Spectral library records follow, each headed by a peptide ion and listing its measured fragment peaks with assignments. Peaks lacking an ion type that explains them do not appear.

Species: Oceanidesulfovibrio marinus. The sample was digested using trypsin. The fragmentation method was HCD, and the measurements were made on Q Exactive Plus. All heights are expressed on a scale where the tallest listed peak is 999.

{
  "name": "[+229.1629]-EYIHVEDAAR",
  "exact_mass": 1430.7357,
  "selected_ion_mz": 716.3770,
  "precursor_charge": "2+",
  "peak_list": [[317.192,999,"y3"],[175.119,763,"y1"],[230.170,544,"tag ion"],[359.211,516,"b1"],[635.359,401,"b3"],[522.276,363,"b2"],[1115.553,331,"b7"],[432.219,271,"y4"],[772.421,218,"b4"],[110.071,213,"immonium H"],[797.392,203,"y7"],[558.283,193,"b7++"],[331.217,174,"a1"],[1073.541,169,"y9"],[910.477,154,"y8"],[707.866,140,"precursor-NH3++"],[707.375,137,"precursor-H2O++"],[593.800,127,"b8++"],[494.279,104,"a2"],[561.263,92,"y5"],[1000.534,90,"b6"],[158.093,89,"y1-NH3"],[112.087,84,"immonium R-NH3"],[229.130,81,"y2-NH3"],[871.482,80,"b5"],[246.155,80,"y2"],[744.425,80,"a4"],[500.767,78,"b6++"],[660.335,70,"y6"],[629.319,65,"b9++"]]
}
How sure: 99%